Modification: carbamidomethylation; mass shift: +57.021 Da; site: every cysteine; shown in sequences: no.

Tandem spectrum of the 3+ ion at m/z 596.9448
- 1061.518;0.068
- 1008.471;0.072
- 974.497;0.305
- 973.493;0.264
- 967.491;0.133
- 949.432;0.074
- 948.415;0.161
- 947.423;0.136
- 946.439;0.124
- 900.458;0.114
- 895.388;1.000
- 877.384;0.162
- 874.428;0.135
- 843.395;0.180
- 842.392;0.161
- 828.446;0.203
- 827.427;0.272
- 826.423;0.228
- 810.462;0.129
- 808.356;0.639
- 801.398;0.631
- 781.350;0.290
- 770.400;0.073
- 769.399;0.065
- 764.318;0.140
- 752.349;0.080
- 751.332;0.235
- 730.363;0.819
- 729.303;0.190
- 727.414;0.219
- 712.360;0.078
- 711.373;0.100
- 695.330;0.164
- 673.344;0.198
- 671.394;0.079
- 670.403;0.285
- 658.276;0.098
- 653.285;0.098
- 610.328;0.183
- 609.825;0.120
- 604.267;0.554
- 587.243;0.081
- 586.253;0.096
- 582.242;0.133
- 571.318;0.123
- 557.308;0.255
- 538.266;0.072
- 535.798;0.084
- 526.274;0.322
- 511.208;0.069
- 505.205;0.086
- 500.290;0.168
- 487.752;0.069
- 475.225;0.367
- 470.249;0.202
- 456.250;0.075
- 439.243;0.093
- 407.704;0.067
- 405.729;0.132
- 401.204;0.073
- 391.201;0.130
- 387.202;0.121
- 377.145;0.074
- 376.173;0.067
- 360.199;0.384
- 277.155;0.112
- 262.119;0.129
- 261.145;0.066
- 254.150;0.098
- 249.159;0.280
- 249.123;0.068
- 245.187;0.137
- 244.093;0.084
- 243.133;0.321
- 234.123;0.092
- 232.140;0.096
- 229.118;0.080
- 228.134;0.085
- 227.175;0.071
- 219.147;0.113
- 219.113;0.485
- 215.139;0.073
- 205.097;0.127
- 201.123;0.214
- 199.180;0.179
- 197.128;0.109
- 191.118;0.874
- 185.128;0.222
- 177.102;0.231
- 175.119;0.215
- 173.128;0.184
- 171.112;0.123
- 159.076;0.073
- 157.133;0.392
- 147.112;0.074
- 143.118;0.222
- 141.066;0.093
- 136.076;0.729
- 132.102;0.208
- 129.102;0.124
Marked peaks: 175.119 = y1; 232.140 = y2; 360.199 = y3; 475.225 = y4; 604.267 = y5; 751.332 = y6; 376.173 = y6++; 808.356 = y7; 895.388 = y8; 1008.471 = y9; 277.155 = b2; 391.201 = b3; 538.266 = b4; 781.350 = b6; 586.253 = y5-H2O; 587.243 = y5-NH3; 877.384 = y8-H2O; 764.318 = b6-NH3; 249.159 = a2; 377.145 = internal NFD; 505.205 = internal NFDQ; 136.076 = Imm-Y
Assignment: YLNFDQISGFEDQGR
Match confidence: almost certain, 99%
Chemical formula: C79H113N21O27; Calculated mass: 1787.8115 Da; Precursor error: +0.6 ppm; Intensity explained: 30%

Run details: The protease here was trypsin. The measurements used Q Exactive as the mass spectrometer and HCD for fragmentation.